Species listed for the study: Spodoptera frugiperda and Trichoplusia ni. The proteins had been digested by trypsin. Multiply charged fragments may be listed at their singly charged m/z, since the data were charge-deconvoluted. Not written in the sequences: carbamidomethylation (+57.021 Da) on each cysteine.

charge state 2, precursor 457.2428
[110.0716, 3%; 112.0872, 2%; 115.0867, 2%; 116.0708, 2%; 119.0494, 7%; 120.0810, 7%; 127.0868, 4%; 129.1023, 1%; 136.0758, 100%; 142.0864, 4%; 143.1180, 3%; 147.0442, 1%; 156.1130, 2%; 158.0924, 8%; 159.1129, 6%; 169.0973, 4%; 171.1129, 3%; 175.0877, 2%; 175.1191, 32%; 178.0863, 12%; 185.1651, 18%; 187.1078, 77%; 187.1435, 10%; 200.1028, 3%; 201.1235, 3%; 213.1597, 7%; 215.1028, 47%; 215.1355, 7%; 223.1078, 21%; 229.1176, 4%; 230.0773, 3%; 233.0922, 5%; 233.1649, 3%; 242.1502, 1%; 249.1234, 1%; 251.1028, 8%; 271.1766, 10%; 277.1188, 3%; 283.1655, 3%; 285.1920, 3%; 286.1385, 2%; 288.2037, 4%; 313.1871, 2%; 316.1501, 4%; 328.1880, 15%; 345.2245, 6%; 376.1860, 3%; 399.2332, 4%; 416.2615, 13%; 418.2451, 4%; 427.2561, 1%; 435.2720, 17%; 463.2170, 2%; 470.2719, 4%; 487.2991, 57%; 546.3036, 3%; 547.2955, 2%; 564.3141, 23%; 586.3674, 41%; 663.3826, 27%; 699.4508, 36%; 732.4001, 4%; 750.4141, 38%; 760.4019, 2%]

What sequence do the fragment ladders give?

The neutral mass of the precursor (m/z 457.2428, 2+) is 912.471 Da.

y series, reading in from the C-terminus, initial value water plus a proton (19.018):
y1 175.1191: +156.1013 = R
y2 288.2037: +113.0846 = L/I
y3 435.2720: +147.0683 = F
y4 564.3141: +129.0421 = E
y5 663.3826: +99.0685 = V
y6 750.4141: +87.0315 = S
Taking the last y ion from MH+ leaves 163.06 = Y

This spectrum was matched to YSVEFLR, which has a computed mass of 912.471 Da. The ladders do not distinguish L from I.

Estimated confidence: 99%
Identified fragments:
y(1): 175.1191
y(2): 288.2037
y(3): 435.2720
y(4): 564.3141
y(5): 663.3826
y(6): 750.4141
b(2): 251.1028
y(1)-17: 158.0924
y(2)-17: 271.1766
y(3)-17: 418.2451
y(4)-18: 546.3036
y(6)-18: 732.4001
b(2)-18: 233.0922
a(2): 223.1078
internal-SV-28: 159.1129
internal-SV-18: 169.0973
internal-SV: 187.1078
internal-VE-28: 201.1235
internal-VE: 229.1176
internal-EF-28: 249.1234
internal-EF: 277.1188
internal-SVE: 316.1501
internal-VEF: 376.1860
internal-SVEF: 463.2170
imm R-17: 112.0872
imm F: 120.0810
imm Y: 136.0758